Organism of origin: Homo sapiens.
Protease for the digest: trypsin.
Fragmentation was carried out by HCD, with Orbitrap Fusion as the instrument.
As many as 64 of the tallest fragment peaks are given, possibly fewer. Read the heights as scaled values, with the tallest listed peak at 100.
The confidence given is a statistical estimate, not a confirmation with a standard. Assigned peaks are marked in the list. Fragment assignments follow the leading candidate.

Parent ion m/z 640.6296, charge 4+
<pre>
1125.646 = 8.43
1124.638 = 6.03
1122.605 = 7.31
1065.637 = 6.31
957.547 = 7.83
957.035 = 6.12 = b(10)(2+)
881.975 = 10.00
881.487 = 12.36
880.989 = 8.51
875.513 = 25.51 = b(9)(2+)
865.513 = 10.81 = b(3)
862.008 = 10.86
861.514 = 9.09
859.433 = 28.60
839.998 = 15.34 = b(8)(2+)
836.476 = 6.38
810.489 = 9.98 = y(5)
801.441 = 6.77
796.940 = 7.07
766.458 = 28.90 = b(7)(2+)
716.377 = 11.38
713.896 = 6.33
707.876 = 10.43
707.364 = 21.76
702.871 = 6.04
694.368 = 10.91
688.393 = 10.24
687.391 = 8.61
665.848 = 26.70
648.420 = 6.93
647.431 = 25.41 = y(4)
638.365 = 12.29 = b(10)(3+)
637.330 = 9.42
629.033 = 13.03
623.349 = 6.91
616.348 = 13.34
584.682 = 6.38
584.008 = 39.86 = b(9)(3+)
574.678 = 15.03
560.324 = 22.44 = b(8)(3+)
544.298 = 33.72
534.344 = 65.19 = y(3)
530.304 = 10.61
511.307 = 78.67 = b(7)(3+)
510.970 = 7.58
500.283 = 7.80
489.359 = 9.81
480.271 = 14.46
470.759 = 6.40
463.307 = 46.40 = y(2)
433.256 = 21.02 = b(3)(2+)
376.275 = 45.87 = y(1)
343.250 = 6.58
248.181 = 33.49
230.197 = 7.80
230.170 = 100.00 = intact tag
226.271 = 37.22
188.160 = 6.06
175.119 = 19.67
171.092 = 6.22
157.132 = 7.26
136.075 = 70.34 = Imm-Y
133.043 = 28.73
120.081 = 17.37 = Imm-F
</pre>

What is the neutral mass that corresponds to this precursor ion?
With 1.00728 as the proton mass, (m/z − 1.00728) × 4 = 2558.489 Da.

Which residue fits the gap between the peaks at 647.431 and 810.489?
Between the peaks lies a gap of 163.058, matching tyrosine (Y), for which the residue mass is 163.063.

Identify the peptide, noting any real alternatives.
[+229.1629]-YK[+229.1629]DK[+229.1629]PPDFAYLASK[+229.1629]
Reliability: 99%

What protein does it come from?
RNA N(6)-adenosine-methyltransferase METTL16 (METTL16, Q86W50), residues 13 to 26.

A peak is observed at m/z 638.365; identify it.
The peak at m/z 638.365 is the ion b(10)(3+), which here means the first 10 residues (YKDKPPDFAY), charge 3+.

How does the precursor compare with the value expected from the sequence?
With a calculated m/z of 640.6303, the error comes to -1.1 ppm.

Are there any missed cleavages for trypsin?
The number of missed sites is 1: after K2.